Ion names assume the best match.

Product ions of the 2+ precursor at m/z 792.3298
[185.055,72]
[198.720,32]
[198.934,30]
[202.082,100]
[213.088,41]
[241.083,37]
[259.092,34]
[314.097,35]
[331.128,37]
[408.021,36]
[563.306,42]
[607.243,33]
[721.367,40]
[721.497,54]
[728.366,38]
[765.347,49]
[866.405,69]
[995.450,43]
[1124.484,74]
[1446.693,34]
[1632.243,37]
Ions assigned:
y5: 563.306
y7: 765.347
y8: 866.405
y9: 995.450
y10: 1124.484
b2: 202.082
b3: 331.128
b2-17: 185.055
b3-17: 314.097
internal-EE-18: 241.083
internal-EE: 259.092
Rank 1: SNEEEETSDSSLEK
Posterior probability: 99%
Molecular formula: C61H98N16O33
Theoretical neutral mass: 1582.6482 Da
Precursor error: -2.0 ppm
Cleavages seen: 7 of 13
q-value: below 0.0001
From protein: Supervillin (SVIL, O95425)
Residues: 56-69
Organism: Homo sapiens
Precursor neutral mass: 1582.645 Da
Residues whose order the peaks leave open: S1-N2, S8-D9, S10-K14

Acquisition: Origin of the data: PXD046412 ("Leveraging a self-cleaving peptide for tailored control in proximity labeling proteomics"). Species sampled: Homo sapiens. Conditions of this sample: material: cells; extract: streptavidin pull-down of biotinylated proteins. Proteins were proteolysed with trypsin. Recorded on Q Exactive HF. Note that fragments of known charge are reported as if singly charged.